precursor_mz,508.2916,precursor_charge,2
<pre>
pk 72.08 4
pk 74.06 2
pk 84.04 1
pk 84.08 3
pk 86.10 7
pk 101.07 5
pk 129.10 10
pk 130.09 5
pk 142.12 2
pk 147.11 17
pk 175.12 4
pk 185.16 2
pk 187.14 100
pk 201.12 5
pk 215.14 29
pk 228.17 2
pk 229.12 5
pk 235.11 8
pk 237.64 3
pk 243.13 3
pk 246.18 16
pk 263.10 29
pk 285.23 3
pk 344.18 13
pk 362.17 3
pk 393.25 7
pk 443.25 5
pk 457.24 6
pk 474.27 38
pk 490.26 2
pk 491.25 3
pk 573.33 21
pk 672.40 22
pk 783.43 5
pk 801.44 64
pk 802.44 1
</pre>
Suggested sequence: TIEVVPTTR
Conf.: 0.99
Calculated mass: 1014.5710 Da; Precursor mass error: -2.3 ppm; Cleavages seen: 5 of 8; Protein: GP-PDE domain-containing protein (SMACR_06553, A0A8S8ZZJ5); Residues: 168-176; Organism: Sordaria macrospora; Measured neutral mass: 1014.569 Da; Order taken from the database: T1-I2, P6-T8
Interpreted peaks: 74.06 a1 | 84.04 imm(E-H2O) | 86.10 imm(L/I) | 175.12 y1 | 187.14 a2 | 201.12 internal EV-CO | 215.14 b2 | 229.12 internal EV | 237.64 y4++ | 243.13 internal IE | 344.18 b3 | 443.25 b4 | 457.24 y4-NH3 | 474.27 y4 | 573.33 y5 | 672.40 y6 | 783.43 y7-H2O | 801.44 y7

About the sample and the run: Sampled organism(s): Sordaria macrospora. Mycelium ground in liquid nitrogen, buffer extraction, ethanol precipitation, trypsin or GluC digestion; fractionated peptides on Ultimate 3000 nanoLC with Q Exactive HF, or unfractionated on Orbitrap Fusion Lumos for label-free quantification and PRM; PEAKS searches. Conditions of this sample: strain: R19027 (wild type); genotype: wild type; genome: PRJNA391581; material: mycelium; time: 7 days; medium: BMM liquid medium; method: trypsin digestion, pH 8. The protein sample was treated with trypsin for digestion.